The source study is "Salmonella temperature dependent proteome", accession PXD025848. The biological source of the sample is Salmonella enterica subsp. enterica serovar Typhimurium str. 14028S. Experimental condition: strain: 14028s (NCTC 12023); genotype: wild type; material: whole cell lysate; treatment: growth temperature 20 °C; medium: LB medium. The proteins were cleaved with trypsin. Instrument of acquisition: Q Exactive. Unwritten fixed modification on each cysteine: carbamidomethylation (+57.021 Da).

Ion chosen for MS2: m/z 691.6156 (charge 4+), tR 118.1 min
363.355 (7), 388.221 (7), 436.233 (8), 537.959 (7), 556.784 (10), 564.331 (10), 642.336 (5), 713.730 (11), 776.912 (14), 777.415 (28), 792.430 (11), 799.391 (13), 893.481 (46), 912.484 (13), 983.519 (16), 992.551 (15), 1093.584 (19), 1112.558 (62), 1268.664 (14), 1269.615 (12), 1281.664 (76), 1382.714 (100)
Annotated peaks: 436.233 (y4), 556.784 (b10++), 564.331 (y5), 776.912 (y15++), 792.430 (y7), 799.391 (b7), 893.481 (y8), 912.484 (b8), 983.519 (b9), 992.551 (y9), 1093.584 (y10), 1112.558 (b10), 1268.664 (b12), 1281.664 (y12), 1382.714 (y13)
Hits:
1. LDDVREALAEVGITGMTVTEVKGFGR, probability 99%
Elemental formula: C119H199N33O40S
Calculated monoisotopic mass: 2762.4273 Da
Error: +2.2 ppm
Intensity explained: 85%